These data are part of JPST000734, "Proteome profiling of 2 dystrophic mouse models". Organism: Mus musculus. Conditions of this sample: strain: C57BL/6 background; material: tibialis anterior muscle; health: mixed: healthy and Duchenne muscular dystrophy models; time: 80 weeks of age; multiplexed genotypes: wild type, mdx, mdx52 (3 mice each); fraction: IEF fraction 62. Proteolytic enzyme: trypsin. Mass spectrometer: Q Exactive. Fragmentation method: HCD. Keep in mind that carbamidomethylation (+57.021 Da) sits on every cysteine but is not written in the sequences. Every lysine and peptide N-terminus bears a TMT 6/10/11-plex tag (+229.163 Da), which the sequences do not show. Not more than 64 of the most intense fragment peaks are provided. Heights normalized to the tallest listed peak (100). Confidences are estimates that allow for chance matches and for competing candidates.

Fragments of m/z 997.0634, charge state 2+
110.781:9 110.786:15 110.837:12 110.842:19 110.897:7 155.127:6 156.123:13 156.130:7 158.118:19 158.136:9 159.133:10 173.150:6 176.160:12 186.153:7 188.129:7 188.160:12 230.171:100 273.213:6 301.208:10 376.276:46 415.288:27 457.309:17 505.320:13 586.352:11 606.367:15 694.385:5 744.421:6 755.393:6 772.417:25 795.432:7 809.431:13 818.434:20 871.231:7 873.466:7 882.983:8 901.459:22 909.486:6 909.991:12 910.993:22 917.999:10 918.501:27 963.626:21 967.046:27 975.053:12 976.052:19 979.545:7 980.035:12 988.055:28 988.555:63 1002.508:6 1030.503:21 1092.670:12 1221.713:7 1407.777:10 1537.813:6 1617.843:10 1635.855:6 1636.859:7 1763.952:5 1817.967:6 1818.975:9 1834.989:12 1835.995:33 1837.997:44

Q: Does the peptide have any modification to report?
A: No modifications to list.

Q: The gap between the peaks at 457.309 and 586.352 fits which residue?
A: A gap of 129.043 fits glutamate (E), residue mass 129.043.

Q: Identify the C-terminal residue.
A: Lysine (K).

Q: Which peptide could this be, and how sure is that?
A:
1) AREGEEEKTEK (very high, 99%)

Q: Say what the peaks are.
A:
cleaved tag	230.171
a1	273.213
b1	301.208
y1	376.276
b2	457.309
y2	505.320
b3	586.352
y3	606.367
b8^2+	694.385
a5	744.421
b5-NH3	755.393
b5	772.417
b10^2+	809.431
a6	873.466
b6	901.459
y4	963.626
p-H2O^2+	988.055
p-NH3^2+	988.555
a7	1002.508
b7	1030.503
y5	1092.670
y6	1221.713
y8	1407.777
b10	1617.843

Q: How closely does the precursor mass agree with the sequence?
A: Theoretical m/z 997.0621; mass error +1.3 ppm.

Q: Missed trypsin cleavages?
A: 2 missed: after R2 and K8.